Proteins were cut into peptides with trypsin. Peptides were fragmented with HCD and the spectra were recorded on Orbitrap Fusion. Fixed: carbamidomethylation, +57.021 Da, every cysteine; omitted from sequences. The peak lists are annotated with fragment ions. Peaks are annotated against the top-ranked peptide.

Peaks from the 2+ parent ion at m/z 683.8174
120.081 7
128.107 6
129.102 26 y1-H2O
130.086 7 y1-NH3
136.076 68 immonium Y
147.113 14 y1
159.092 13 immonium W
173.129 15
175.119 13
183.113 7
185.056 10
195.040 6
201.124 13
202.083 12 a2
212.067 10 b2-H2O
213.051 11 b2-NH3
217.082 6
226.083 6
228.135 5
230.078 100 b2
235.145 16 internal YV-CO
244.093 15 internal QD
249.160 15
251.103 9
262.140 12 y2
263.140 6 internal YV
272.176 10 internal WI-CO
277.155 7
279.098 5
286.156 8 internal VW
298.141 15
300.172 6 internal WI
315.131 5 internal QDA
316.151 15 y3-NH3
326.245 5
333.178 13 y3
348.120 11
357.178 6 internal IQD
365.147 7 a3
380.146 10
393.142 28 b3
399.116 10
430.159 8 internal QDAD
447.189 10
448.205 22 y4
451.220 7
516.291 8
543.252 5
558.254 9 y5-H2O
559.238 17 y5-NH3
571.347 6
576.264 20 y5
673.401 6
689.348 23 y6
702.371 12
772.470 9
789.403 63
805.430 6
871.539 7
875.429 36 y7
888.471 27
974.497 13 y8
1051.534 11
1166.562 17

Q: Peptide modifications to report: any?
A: Negative.

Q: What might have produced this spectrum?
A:
#1 DNYVWIQDADK	near certain, 99%
Probably co-isolated: VTDYVSWNGGLR, 2+, precursor 683.84. Ions: y1 (175.12) | b2 (201.12) | y5 (516.29) | y6 (702.37) | y7 (789.40) | y8 (888.47) | y9 (1051.53) | y10 (1166.56)